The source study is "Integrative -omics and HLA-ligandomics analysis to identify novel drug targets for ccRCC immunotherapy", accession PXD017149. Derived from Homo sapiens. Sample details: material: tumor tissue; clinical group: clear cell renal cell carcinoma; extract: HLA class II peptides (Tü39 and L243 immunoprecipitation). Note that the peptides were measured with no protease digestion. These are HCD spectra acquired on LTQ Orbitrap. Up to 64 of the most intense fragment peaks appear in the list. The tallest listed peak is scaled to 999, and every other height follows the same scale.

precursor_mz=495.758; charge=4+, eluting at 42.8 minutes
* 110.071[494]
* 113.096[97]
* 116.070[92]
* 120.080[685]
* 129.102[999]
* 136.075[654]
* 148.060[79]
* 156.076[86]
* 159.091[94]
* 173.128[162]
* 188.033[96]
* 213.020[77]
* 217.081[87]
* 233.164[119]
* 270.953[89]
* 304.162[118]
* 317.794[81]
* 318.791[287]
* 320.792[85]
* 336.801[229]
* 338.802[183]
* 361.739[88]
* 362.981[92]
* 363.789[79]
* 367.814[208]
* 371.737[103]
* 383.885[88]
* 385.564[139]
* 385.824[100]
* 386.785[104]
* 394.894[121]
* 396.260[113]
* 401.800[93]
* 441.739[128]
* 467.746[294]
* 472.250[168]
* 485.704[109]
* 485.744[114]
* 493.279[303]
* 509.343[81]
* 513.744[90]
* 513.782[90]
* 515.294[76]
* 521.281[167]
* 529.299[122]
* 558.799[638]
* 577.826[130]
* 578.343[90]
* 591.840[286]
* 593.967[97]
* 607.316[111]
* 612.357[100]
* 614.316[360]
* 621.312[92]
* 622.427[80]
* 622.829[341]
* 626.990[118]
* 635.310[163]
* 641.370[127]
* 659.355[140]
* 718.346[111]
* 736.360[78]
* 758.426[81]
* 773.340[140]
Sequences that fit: {"TVRDYTQMNELQRRLG": "99%"}
Modifications: none
Chemical formula: C82H138N28O27S
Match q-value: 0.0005
Measured neutral mass: 1979.003 Da
Fragment assignments:
* 110.071[494] (?)
* 113.096[97] (?)
* 116.070[92] (?)
* 120.080[685] (?)
* 129.102[999] (?)
* 136.075[654] (Imm-Y)
* 148.060[79] (?)
* 156.076[86] (?)
* 159.091[94] (?)
* 173.128[162] (a2+)
* 188.033[96] (?)
* 213.020[77] (?)
* 217.081[87] (?)
* 233.164[119] (?)
* 270.953[89] (?)
* 304.162[118] (?)
* 317.794[81] (?)
* 318.791[287] (?)
* 320.792[85] (?)
* 336.801[229] (?)
* 338.802[183] (?)
* 361.739[88] (?)
* 362.981[92] (?)
* 363.789[79] (?)
* 367.814[208] (?)
* 371.737[103] (y6++)
* 383.885[88] (?)
* 385.564[139] (?)
* 385.824[100] (?)
* 386.785[104] (?)
* 394.894[121] (?)
* 396.260[113] (?)
* 401.800[93] (?)
* 441.739[128] (?)
* 467.746[294] (?)
* 472.250[168] (b4+)
* 485.704[109] (?)
* 485.744[114] (?)
* 493.279[303] (y8++)
* 509.343[81] (?)
* 513.744[90] (?)
* 513.782[90] (?)
* 515.294[76] (?)
* 521.281[167] (?)
* 529.299[122] (?)
* 558.799[638] (y9++)
* 577.826[130] (?)
* 578.343[90] (?)
* 591.840[286] (?)
* 593.967[97] (y14+++)
* 607.316[111] (a5+)
* 612.357[100] (y5-NH3+)
* 614.316[360] (y10-NH3++)
* 621.312[92] (?)
* 622.427[80] (?)
* 622.829[341] (y10++)
* 626.990[118] (y15+++)
* 635.310[163] (b5+)
* 641.370[127] (?)
* 659.355[140] (?)
* 718.346[111] (b6-H2O+)
* 736.360[78] (b6+)
* 758.426[81] (?)
* 773.340[140] (?)